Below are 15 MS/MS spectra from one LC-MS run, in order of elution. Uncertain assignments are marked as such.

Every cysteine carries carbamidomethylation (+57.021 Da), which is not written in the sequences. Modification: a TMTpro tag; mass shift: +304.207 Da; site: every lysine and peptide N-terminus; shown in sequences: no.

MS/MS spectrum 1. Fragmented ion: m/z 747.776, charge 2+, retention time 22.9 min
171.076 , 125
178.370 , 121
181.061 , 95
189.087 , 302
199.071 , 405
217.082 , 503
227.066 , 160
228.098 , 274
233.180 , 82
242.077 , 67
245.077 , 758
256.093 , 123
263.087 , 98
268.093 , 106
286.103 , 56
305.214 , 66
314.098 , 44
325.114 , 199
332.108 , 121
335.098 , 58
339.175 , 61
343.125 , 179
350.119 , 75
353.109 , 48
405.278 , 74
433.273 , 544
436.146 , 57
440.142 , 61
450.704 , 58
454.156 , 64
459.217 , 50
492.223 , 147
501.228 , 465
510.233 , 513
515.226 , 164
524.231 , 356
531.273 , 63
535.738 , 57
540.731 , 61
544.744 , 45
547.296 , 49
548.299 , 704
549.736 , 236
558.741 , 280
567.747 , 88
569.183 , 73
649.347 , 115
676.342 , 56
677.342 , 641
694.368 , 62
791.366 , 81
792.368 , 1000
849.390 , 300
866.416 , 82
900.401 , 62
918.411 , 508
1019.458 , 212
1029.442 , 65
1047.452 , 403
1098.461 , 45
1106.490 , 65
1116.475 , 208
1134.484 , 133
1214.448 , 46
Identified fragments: 189.09 [internal-ES-CO], 199.07 [internal-ES-H2O], 217.08 [internal-ES], 245.08 [y2-H2O], 263.09 [y2], 305.21 [whole tag], 332.11 [y3-H2O], 350.12 [y3], 405.28 [a1], 433.27 [b1], 531.27 [b2-NH3], 548.30 [b2], 649.35 [a3], 677.34 [b3], 792.37 [b4], 849.39 [b5], 918.41 [b6-H3PO4], 1047.45 [b7-H3PO4], 1134.48 [b8-H3PO4], 1214.45 [b8-H2O]
Rank 1: QDEDGS[Phospho]ESED (99%)
Calculated monoisotopic mass: 1493.5367 Da
Share of listed intensity explained: 55%
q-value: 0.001
From protein: Ribosomal protein eL22-like 1 (Rpl22l1, Q9D7S7)
Residues: 113-122
Peptide ends: one end was not made by the enzyme

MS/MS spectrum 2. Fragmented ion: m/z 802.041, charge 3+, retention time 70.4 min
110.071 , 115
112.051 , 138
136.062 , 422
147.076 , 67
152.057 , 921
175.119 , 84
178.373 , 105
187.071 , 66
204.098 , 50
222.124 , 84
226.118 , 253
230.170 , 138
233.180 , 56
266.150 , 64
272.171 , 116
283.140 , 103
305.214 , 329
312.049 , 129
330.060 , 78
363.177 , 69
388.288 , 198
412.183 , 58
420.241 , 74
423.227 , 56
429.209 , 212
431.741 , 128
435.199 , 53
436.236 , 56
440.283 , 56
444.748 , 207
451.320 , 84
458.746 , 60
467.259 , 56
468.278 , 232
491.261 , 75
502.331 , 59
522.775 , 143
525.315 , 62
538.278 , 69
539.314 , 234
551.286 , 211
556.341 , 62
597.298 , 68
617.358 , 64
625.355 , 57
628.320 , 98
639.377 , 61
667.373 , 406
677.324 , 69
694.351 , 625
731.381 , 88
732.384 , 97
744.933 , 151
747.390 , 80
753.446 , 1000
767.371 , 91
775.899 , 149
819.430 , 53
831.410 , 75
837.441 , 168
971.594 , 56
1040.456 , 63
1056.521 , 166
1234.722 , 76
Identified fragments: 110.07 [immonium H], 147.08 [y1], 187.07 [y2-NH3], 204.10 [y2], 266.15 [internal-PPA], 283.14 [internal-PQG], 305.21 [whole tag], 363.18 [internal-PQH], 412.18 [y4-NH3], 429.21 [y4], 440.28 [a1], 468.28 [b1], 491.26 [internal-PPAPQ], 539.31 [b2], 597.30 [y6], 628.32 [internal-PQHPPA], 639.38 [a3], 667.37 [b3], 677.32 [y7-NH3], 694.35 [y7], 831.41 [y8], 837.44 [b5-H3PO4], 1056.52 [y10]
Rank 1: YAQTS[Phospho]PQGMPQHPPAPQGQ (90%) or YAQT[Phospho]SPQGMPQHPPAPQGQ (10%)
The fragments leave the site open.
Calculated monoisotopic mass: 2403.1003 Da
Share of listed intensity explained: 36%
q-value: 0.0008
From protein: Far upstream element-binding protein 1 (Fubp1, A0A0G2JGW9)
Residues: 625-643
Peptide ends: one end was not made by the enzyme

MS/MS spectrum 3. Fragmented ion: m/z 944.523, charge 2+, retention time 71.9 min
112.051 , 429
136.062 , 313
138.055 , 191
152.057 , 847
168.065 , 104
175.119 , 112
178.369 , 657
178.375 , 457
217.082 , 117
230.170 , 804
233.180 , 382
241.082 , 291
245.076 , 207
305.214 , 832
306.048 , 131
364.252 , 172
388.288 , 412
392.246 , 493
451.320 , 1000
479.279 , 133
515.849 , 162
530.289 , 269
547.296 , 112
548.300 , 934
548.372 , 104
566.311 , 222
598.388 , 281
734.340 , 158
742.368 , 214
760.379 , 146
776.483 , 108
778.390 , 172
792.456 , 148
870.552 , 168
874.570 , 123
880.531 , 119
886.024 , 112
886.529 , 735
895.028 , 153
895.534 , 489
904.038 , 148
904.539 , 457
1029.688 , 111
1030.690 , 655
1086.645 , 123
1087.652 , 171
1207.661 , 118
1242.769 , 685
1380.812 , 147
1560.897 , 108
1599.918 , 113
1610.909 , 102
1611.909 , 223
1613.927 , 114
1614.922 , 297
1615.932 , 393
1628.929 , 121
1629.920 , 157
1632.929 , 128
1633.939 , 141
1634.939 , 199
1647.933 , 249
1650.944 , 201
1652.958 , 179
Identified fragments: 305.21 [whole tag], 364.25 [a1], 392.25 [b1], 451.32 [y1], 479.28 [b2], 548.30 [b3-H3PO4], 598.39 [y2], 760.38 [b5-H3PO4], 792.46 [internal-PDKF], 895.53 [p-H3PO4++], 1030.69 [y3], 1242.77 [y5]
Rank 1: SSS[Phospho]PDKFK (90%)
Calculated monoisotopic mass: 1887.0325 Da
Share of listed intensity explained: 33%

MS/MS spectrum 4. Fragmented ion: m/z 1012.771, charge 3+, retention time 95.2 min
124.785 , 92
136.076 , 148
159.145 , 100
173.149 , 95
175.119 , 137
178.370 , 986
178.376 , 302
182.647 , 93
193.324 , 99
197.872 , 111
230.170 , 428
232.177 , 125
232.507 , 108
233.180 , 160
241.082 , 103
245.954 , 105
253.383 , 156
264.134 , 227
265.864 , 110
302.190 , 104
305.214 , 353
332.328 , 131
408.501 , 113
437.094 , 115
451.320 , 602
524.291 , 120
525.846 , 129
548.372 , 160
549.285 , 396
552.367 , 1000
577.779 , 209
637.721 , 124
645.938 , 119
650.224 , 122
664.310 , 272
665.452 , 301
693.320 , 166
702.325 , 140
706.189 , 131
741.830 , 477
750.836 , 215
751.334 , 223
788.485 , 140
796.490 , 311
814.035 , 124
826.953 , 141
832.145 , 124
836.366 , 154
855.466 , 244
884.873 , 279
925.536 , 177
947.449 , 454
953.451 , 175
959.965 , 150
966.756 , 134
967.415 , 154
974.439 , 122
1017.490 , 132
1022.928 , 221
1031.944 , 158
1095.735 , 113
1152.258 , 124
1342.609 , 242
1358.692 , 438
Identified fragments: 305.21 [whole tag], 451.32 [y1], 549.29 [b2], 552.37 [y2], 577.78 [b7-H3PO4++], 664.31 [b3], 665.45 [y3], 796.49 [y4], 925.54 [y5], 1017.49 [b6-H3PO4], 1358.69 [y9]
Rank 1: EDDRS[Phospho]QHS[Phospho]SGN[Deamidated]GNDFEMITK (80%) or EDDRS[Phospho]QHS[Phospho]SGNGN[Deamidated]DFEMITK (5%)
From protein: Translocation protein SEC62 (Sec62, Q8BU14)
Residues: 349-368

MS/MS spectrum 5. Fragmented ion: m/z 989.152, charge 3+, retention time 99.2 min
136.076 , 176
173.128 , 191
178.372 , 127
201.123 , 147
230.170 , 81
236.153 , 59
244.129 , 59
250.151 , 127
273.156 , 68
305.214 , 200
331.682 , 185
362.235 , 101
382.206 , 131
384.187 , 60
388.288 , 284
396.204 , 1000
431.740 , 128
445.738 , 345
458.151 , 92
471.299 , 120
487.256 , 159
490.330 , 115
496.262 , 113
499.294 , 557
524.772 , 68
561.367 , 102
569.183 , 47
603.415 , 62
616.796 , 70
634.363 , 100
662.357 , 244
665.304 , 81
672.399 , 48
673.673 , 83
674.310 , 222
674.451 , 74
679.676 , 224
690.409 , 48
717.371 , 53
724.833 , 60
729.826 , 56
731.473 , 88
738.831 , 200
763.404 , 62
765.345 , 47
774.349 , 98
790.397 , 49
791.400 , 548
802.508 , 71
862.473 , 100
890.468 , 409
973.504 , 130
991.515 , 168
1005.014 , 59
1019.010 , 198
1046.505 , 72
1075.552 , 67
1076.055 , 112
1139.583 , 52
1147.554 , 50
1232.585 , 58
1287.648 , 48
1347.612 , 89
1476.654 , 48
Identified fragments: 136.08 [immonium Y], 173.13 [internal-VT-CO], 201.12 [internal-VT], 244.13 [internal-SGV], 250.15 [b2++], 305.21 [whole tag], 331.68 [b3++], 362.24 [b1], 396.20 [b4++], 445.74 [b5++], 471.30 [a2], 487.26 [b6-H2O++], 490.33 [internal-GK], 496.26 [b6++], 499.29 [b2], 524.77 [b7++], 561.37 [internal-AGK], 603.42 [internal-GKL], 616.80 [b9-H3PO4++], 634.36 [a3], 662.36 [b3], 674.31 [b10-H3PO4++], 674.45 [internal-KLQ], 690.41 [internal-EAGK], 731.47 [internal-GKLQ], 738.83 [b11-H3PO4++], 763.40 [a4], 774.35 [b12-H3PO4++], 791.40 [b4], 862.47 [a5], 890.47 [b5], 973.50 [b6-H2O], 991.52 [b6], 1019.01 [b14-H3PO4++], 1075.55 [b15-H3PO4++], 1076.06 [b15-H3PO4++ 13C], 1139.58 [b16-H3PO4++], 1232.59 [b9-H3PO4], 1347.61 [b10-H3PO4], 1476.65 [b11-H3PO4]
Rank 1: GHYEVTGS[Phospho]DDEAGKLQGSGVSLA (99%)
Calculated monoisotopic mass: 2964.4363 Da
Share of listed intensity explained: 77%
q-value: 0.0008
From protein: AHNAK nucleoprotein (Ahnak, E9Q616)
Residues: 5600-5622
Peptide ends: one end was not made by the enzyme

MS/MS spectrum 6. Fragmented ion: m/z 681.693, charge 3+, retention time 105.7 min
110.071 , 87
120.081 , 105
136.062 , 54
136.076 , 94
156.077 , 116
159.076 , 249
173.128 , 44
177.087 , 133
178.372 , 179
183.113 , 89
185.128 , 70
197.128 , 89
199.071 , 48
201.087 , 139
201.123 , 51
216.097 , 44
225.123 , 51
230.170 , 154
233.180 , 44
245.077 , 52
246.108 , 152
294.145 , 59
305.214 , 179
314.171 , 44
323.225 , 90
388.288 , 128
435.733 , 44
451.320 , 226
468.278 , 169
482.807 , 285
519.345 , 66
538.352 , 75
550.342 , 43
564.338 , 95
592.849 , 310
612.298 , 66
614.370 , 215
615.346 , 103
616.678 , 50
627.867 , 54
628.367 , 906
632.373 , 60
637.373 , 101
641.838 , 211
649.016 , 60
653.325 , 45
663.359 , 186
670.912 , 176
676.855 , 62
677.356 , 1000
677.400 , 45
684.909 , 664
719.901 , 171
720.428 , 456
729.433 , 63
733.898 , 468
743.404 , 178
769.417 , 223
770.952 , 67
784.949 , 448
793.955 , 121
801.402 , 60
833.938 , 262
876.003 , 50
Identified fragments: 136.08 [immonium Y], 159.08 [y2-H2O], 173.13 [internal-IS-CO], 177.09 [y2], 183.11 [internal-IS-H2O], 185.13 [internal-AL], 201.09 [internal-AE], 201.12 [internal-IS], 246.11 [y3-H2O], 305.21 [whole tag], 314.17 [internal-LAE], 482.81 [b4-H3PO4++], 564.34 [b5-H3PO4++], 592.85 [b6-H3PO4++], 628.37 [b7-H3PO4++], 641.84 [b6++], 677.36 [b7++], 684.91 [b8-H3PO4++], 720.43 [b9-H3PO4++], 733.90 [b8++], 769.42 [b9++], 784.95 [b10-H3PO4++], 833.94 [b10++]
Rank 1: KTGS[Phospho]YGALAEISAS (80%) or KT[Phospho]GSYGALAEISAS (15%)
The fragments leave the site open.
From protein: Protein phosphatase 1 regulatory subunit 12A (Ppp1r12a, Q9DBR7)
Residues: 442-455

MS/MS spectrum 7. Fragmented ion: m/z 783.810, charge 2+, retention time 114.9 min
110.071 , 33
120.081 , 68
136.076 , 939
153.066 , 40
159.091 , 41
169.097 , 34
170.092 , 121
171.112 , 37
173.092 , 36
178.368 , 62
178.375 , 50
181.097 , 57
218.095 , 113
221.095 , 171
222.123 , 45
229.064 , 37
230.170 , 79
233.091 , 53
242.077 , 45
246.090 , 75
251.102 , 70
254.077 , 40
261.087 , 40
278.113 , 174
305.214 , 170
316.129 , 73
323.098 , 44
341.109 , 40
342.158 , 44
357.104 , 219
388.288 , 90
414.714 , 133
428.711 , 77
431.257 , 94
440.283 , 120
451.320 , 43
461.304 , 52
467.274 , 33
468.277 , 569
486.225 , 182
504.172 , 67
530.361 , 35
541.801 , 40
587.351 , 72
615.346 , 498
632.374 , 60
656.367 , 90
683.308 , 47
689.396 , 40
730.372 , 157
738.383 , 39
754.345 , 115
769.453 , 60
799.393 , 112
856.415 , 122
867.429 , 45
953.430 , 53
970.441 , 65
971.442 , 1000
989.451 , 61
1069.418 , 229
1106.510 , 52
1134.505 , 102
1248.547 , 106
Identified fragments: 120.08 [immonium F], 136.08 [immonium Y], 218.10 [internal-NM-CO], 221.10 [y2], 246.09 [internal-NM], 278.11 [internal-YN], 305.21 [whole tag], 440.28 [a1], 468.28 [b1], 587.35 [a2], 615.35 [b2], 730.37 [b3], 799.39 [b4-H3PO4], 856.42 [b5-H3PO4], 971.44 [b6-H3PO4], 1069.42 [b6], 1134.51 [b7-H3PO4], 1248.55 [b8-H3PO4]
Rank 1: YFDS[Phospho]GDYNMA (99%)
Calculated monoisotopic mass: 1565.6070 Da
Share of listed intensity explained: 62%
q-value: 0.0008
Peptide ends: one end was not made by the enzyme

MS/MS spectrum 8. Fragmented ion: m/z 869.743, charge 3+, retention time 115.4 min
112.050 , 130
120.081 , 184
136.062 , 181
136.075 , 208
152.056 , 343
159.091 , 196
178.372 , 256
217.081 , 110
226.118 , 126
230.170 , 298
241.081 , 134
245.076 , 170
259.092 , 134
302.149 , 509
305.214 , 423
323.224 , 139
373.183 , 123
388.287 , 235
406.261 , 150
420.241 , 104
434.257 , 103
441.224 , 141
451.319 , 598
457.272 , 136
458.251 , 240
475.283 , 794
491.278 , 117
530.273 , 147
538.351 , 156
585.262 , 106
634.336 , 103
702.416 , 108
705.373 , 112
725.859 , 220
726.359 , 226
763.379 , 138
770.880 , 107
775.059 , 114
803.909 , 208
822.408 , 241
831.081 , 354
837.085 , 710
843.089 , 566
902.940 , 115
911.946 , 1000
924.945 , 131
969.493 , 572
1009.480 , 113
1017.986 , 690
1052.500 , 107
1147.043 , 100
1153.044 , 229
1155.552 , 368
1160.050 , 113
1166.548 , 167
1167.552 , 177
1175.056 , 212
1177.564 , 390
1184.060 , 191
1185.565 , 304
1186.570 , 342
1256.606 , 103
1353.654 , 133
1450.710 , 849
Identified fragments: 159.09 [immonium W], 217.08 [internal-SE], 302.15 [y2], 305.21 [whole tag], 373.18 [internal-SER], 406.26 [b1], 441.22 [y3-NH3], 458.25 [y3], 475.28 [b2-H3PO4], 530.27 [b7-H3PO4++], 585.26 [internal-PDSER], 725.86 [y12++], 726.36 [y12++ 13C], 770.88 [b12-H3PO4++], 803.91 [y13++], 837.09 [p-H3PO4+++], 902.94 [y15-H2O++], 911.95 [y15++], 969.49 [y7], 1009.48 [y17-NH3++], 1017.99 [y17++], 1052.50 [y18-H3PO4++], 1167.55 [y9-H2O], 1185.57 [y9], 1186.57 [y9 13C], 1256.61 [y10], 1353.65 [y11], 1450.71 [y12]
Rank 1: TS[Phospho]PDSERPPASEPVWERPW (95%)
Calculated monoisotopic mass: 2606.2127 Da
Share of listed intensity explained: 55%
From protein: WASH complex subunit 2 (Washc2, Q6PGL7)
Residues: 4-22
Peptide ends: one end was not made by the enzyme

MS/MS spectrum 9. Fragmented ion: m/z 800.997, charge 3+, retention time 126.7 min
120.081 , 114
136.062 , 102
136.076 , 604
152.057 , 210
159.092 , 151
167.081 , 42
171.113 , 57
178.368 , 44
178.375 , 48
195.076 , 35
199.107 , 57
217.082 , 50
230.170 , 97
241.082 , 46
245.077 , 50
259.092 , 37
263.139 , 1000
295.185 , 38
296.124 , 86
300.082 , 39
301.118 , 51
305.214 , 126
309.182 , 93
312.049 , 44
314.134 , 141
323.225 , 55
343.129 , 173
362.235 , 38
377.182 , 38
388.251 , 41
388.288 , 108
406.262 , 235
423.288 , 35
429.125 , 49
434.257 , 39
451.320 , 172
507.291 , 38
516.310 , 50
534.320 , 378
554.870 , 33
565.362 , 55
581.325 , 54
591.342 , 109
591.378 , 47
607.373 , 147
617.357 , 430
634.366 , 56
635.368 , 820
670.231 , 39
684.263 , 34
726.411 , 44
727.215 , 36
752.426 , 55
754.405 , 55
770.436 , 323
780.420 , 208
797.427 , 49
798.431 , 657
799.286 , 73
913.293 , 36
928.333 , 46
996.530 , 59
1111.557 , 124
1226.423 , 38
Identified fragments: 120.08 [immonium F], 136.08 [immonium Y], 159.09 [immonium W], 171.11 [internal-PT-CO], 199.11 [internal-PT], 217.08 [internal-TD], 245.08 [internal-DE], 263.14 [y2], 296.12 [internal-PTD-H2O], 305.21 [whole tag], 314.13 [internal-PTD], 377.18 [y3], 406.26 [b1], 516.31 [b2-H2O], 534.32 [b2], 607.37 [a3], 617.36 [b3-H2O], 635.37 [b3], 770.44 [a4], 780.42 [b4-H2O], 798.43 [b4], 996.53 [b6], 1111.56 [b7]
Rank 1: TQTYPTDWSDDES[Phospho]NNPF (55%) or TQTYPTDWS[Phospho]DDESNNPF (40%)
The fragments leave the site open.
From protein: Protein kinase C and casein kinase substrate in neurons protein 2 (Pacsin2, Q9WVE8)
Residues: 391-407

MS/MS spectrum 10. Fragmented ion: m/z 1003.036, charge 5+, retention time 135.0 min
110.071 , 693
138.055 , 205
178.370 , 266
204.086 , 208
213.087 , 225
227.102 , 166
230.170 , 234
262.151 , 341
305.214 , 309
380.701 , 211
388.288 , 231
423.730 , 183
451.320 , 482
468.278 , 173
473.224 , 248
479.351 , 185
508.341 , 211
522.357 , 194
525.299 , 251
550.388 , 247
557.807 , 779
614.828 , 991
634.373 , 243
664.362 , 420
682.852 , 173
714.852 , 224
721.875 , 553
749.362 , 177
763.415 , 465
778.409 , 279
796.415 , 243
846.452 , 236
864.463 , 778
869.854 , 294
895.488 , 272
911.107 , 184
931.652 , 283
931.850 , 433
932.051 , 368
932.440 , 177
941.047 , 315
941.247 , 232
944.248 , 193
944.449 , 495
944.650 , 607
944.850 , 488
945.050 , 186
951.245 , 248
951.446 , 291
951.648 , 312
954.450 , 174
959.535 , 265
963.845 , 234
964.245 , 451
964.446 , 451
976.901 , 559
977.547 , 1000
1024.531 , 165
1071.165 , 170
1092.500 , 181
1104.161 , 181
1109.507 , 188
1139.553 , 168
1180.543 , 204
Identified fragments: 110.07 [immonium H], 262.15 [y2], 305.21 [whole tag], 473.22 [internal-LEET], 557.81 [b7++], 614.83 [b8++], 634.37 [b3], 664.36 [b9++], 682.85 [y9-CH4SO++], 714.85 [y9++], 721.88 [b10++], 749.36 [y10-H3PO4++], 763.42 [b4], 846.45 [b5-H2O], 864.46 [b5], 959.54 [b6-H2O], 977.55 [b6], 1092.50 [y16-H3PO4++]
Rank 1: SLEETLHNVDLS[Phospho]S[Phospho]DDELPRDEEALEDS[Phospho]AEEKM[Oxidation]EESR (45%)

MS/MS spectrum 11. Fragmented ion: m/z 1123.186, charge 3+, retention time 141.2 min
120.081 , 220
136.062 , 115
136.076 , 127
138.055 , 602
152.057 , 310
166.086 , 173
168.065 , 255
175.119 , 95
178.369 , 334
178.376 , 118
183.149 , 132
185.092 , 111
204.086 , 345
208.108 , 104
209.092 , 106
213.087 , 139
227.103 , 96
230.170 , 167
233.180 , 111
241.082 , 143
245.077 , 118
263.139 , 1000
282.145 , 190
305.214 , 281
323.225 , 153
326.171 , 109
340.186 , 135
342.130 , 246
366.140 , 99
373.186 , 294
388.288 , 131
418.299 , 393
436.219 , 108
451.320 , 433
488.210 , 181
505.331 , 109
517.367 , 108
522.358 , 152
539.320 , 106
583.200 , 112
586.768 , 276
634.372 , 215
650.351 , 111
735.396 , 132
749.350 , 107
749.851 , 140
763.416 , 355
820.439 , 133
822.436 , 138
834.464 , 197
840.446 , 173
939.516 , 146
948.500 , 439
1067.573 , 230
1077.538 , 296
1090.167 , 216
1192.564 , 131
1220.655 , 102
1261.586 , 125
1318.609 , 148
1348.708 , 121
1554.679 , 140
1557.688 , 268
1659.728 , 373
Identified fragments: 120.08 [immonium F], 166.09 [y1], 263.14 [y2], 282.15 [internal-PPS], 305.21 [whole tag], 342.13 [internal-PED], 373.19 [y3-H2O], 418.30 [b1], 505.33 [b2], 634.37 [b3], 763.42 [b4], 820.44 [b5], 948.50 [b6], 1077.54 [b7], 1192.56 [b8], 1261.59 [b9-H3PO4], 1318.61 [b10-H3PO4], 1659.73 [b13-H3PO4]
Rank 1: LSEEGQEDS[Phospho]GPEDPPSPPTGTLTTAVQPF (90%)
Calculated monoisotopic mass: 3366.5353 Da
Share of listed intensity explained: 39%
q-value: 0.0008
From protein: U5 small nuclear ribonucleoprotein TSSC4 (Tssc4, Q9JHE7)
Residues: 49-77
Peptide ends: one end was not made by the enzyme

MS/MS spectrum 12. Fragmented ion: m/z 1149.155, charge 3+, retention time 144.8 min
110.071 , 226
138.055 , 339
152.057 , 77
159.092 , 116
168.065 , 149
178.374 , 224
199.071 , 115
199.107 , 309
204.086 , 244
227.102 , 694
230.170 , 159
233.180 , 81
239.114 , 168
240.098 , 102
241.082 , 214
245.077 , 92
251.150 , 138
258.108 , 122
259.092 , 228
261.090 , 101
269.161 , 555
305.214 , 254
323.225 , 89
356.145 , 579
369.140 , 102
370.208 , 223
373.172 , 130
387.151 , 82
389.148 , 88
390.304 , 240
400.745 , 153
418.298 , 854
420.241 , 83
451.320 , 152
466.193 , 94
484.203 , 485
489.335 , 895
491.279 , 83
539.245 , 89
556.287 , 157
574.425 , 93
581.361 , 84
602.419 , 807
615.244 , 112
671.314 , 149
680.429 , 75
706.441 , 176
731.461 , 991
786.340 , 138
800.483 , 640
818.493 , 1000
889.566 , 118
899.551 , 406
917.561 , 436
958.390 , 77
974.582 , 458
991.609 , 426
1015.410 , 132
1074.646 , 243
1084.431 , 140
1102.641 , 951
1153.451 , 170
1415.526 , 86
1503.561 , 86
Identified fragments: 110.07 [immonium H], 159.09 [immonium W], 199.11 [internal-PE-CO], 227.10 [internal-PE], 239.11 [internal-TH], 240.10 [internal-EQ-H2O], 241.08 [internal-EE-H2O], 251.15 [y2-H2O], 258.11 [internal-EQ], 259.09 [internal-EE], 261.09 [internal-ME], 269.16 [y2], 305.21 [whole tag], 356.15 [internal-PEE], 369.14 [internal-EEQ-H2O], 370.21 [y3], 373.17 [internal-ESVG], 387.15 [internal-EEQ], 389.15 [internal-EQM], 390.30 [a1], 418.30 [b1], 484.20 [internal-QPEE], 489.34 [b2], 556.29 [y4], 574.43 [a3], 602.42 [b3], 615.24 [internal-PEEQM], 671.31 [y5], 731.46 [b4], 786.34 [y6], 800.48 [b5-H2O], 818.49 [b5], 889.57 [a6], 899.55 [b6-H2O], 917.56 [b6], 958.39 [y8], 974.58 [b7], 1015.41 [y9], 1074.65 [a8], 1084.43 [y10-H3PO4], 1102.64 [b8], 1415.53 [y13-H3PO4]
Rank 1: IALESVGQPEEQMESGNCS[Phospho]GGDDDWTHL (90%) or IALESVGQPEEQMES[Phospho]GNCSGGDDDWTHL (5%)
The fragments leave the site open.
Calculated monoisotopic mass: 3444.4448 Da
Share of listed intensity explained: 81%
From protein: Sequestosome-1 (Sqstm1, Q64337)
Residues: 316-343
Peptide ends: one end was not made by the enzyme

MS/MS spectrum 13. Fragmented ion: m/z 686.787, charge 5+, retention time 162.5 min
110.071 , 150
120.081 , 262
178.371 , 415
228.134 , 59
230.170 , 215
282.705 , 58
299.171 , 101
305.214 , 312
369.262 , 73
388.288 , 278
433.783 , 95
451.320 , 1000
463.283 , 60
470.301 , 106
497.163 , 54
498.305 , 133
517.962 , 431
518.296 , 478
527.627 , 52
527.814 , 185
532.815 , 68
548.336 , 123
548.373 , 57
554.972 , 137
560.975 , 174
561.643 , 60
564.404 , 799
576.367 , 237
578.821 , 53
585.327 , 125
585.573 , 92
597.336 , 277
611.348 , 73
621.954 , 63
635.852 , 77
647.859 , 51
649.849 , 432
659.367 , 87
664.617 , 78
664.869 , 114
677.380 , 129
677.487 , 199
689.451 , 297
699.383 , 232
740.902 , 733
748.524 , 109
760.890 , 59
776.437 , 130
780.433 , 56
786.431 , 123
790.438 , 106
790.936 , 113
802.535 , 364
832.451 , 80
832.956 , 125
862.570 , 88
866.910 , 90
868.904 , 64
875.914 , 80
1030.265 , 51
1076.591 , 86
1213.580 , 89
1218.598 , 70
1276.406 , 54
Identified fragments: 110.07 [immonium H], 228.13 [internal-IN], 282.71 [y2++], 299.17 [internal-INA], 305.21 [whole tag], 451.32 [y1], 463.28 [b2], 470.30 [b6++], 497.16 [internal-HDDE], 527.81 [b7++], 548.34 [internal-DK], 548.37 [a3], 564.40 [y2], 576.37 [b3], 585.33 [b8++], 649.85 [b9++], 659.37 [internal-EDK-H2O], 677.38 [internal-EDK], 677.49 [y3], 689.45 [b4], 699.38 [b10++], 740.90 [b11-H3PO4++], 748.52 [y4], 790.44 [b12-H3PO4++], 790.94 [b12-H3PO4++ 13C], 802.54 [b5], 862.57 [y5]
Rank 1: SALILHDDEVT[Phospho]VTEDKINALIK (98%)
Calculated monoisotopic mass: 3428.8989 Da
Share of listed intensity explained: 56%
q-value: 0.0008
From protein: Large ribosomal subunit protein P1 (Rplp1, P47955)
Residues: 12-33
Peptide ends: one end was not made by the enzyme

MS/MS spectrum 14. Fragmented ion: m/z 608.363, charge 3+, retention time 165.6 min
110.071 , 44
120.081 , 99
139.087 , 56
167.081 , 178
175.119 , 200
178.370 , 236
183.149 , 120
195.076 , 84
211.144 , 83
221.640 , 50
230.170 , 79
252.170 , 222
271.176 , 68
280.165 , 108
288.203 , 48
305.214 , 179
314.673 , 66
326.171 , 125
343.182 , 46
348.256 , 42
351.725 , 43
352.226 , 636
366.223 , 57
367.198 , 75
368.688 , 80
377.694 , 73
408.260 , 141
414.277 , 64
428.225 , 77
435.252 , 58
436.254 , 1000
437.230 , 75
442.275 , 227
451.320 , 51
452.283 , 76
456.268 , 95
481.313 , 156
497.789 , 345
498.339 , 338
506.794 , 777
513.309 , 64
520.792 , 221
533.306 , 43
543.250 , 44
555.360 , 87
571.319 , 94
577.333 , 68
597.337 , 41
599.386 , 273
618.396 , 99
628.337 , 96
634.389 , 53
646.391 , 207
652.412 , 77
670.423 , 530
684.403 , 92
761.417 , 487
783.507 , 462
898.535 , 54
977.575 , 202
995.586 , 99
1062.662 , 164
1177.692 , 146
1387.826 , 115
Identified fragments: 139.09 [internal-S[Dehydrated]P-CO], 167.08 [internal-S[Dehydrated]P], 175.12 [y1], 183.15 [internal-PL-CO], 211.14 [internal-PL], 271.18 [y2-NH3], 280.17 [internal-LS[Dehydrated]P], 288.20 [y2], 305.21 [whole tag], 326.17 [internal-PLD], 408.26 [a1], 436.25 [b1], 481.31 [y4-NH3], 498.34 [y4], 533.31 [b2], 599.39 [y5], 618.40 [a3], 646.39 [b3], 652.41 [y6-H2O], 670.42 [y6], 761.42 [b4], 783.51 [y7], 1062.66 [y10], 1177.69 [y11], 1387.83 [y13]
Rank 1: MPLDLS[Dehydrated]PLATPIIR (85%)
Calculated monoisotopic mass: 1822.0711 Da
Share of listed intensity explained: 52%
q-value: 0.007

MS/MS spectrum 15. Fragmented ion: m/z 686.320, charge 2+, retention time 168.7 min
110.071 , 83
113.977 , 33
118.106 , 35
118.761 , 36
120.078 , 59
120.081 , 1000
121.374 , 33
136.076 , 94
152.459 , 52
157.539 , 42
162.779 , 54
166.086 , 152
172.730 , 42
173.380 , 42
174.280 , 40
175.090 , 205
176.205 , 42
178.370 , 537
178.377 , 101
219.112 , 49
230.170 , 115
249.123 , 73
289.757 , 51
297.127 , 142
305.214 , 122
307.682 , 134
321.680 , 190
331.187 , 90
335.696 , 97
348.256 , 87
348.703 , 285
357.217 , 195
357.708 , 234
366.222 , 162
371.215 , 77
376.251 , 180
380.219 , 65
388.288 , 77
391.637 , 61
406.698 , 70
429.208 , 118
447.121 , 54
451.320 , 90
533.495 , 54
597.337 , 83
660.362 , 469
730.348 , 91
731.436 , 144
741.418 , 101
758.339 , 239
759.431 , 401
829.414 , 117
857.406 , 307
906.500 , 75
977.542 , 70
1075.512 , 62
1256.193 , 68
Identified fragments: 120.08 [immonium F], 166.09 [y1], 219.11 [internal-FA], 297.13 [y2], 305.21 [whole tag], 348.26 [a1], 376.25 [b1], 660.36 [b4-H3PO4], 730.35 [a4], 758.34 [b4], 759.43 [b5-H3PO4], 829.41 [a5], 857.41 [b5], 906.50 [b6-H3PO4], 977.54 [b7-H3PO4], 1075.51 [b7]
Rank 1: ATS[Phospho]NVFAMF (75%) or AT[Phospho]SNVFAMF (25%)
The fragments leave the site open.

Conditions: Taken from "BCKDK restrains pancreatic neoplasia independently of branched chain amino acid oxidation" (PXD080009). Material from Mus musculus was analysed. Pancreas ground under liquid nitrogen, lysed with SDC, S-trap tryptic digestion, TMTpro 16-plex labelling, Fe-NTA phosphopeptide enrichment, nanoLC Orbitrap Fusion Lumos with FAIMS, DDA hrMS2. Sample details: material: pancreas tissue; extract: phosphopeptide enrichment (Fe-NTA). Digest: trypsin. The mass spectrometer used was Orbitrap Fusion Lumos, with HCD as the fragmentation method.